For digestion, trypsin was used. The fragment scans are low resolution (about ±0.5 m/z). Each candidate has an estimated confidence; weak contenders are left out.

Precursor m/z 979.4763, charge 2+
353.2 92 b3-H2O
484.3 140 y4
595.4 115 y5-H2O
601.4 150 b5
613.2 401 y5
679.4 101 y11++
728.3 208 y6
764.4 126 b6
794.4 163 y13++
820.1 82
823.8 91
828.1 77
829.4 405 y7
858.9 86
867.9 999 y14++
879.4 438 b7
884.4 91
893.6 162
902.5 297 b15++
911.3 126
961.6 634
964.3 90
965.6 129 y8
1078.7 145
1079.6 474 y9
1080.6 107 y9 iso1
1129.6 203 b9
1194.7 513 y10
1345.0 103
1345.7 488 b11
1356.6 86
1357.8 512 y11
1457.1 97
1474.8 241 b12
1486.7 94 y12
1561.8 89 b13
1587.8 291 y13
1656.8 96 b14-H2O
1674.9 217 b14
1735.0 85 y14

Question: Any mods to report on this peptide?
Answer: Yes, the following: a heavy SILAC label on K2, a heavy SILAC label on K9 and a heavy SILAC label on K16.

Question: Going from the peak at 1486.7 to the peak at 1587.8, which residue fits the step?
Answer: The residue mass of threonine (T) is 101.0, which matches the gap of 101.1.

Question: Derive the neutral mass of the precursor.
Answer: By the relation M = (m/z − 1.00728) × 2, M is 1956.938 Da.

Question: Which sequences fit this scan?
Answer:
1. SK[+8.0142]FTEYDNK[+8.0142]TDESIEK[+8.0142] [0.99]

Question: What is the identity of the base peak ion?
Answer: The peak at m/z 867.9 is the ion y14++, which here means the last 14 residues (FTEYDNKTDESIEK), charge 2+.

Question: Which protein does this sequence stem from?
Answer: Uncharacterized protein (NWMN_1645, A0A0H3K8U0), residues 91 to 106.